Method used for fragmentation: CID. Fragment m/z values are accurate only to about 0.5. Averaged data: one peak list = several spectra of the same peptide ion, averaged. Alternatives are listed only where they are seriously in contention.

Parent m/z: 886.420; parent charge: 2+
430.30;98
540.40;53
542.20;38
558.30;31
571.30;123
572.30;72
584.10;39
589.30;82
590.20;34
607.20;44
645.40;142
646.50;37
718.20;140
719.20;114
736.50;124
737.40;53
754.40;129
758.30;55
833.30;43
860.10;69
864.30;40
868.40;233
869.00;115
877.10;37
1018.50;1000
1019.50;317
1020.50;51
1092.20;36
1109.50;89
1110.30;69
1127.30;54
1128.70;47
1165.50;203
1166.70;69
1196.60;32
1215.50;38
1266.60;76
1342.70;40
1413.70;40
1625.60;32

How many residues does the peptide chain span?
Its length is 14 residues.

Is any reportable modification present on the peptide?
Nope.

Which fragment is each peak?
430.30 (y(3)) | 558.30 (y(4)) | 645.40 (y(5)) | 758.30 (y(6)) | 1018.50 (y(8)) | 1165.50 (y(9)) | 1266.60 (y(10)) | 1413.70 (y(11)) | 607.20 (b(5)) | 754.40 (b(6)) | 1127.30 (b(9)) | 1342.70 (b(11)) | 1625.60 (b(13)) | 540.40 (y(4)-H2O) | 589.30 (b(5)-H2O) | 736.50 (b(6)-H2O) | 833.30 (b(7)-H2O) | 1109.50 (b(9)-H2O) | 1196.60 (b(10)-H2O) | 646.50 (y(5) isotope) | 1019.50 (y(8) isotope) | 1166.70 (y(9) isotope)

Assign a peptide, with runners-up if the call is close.
  ENDFTFPYISQPWK (high)

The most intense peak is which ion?
The ion y(8) gives the peak at m/z 1018.50; it corresponds to the last 8 residues (PYISQPWK), charge 1+.

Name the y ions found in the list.
y3, y4, y5, y6, y8, y9, y10 and y11.

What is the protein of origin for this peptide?
Nuclear cap-binding protein subunit 1 (cbc1, O14253), residues 247 to 260.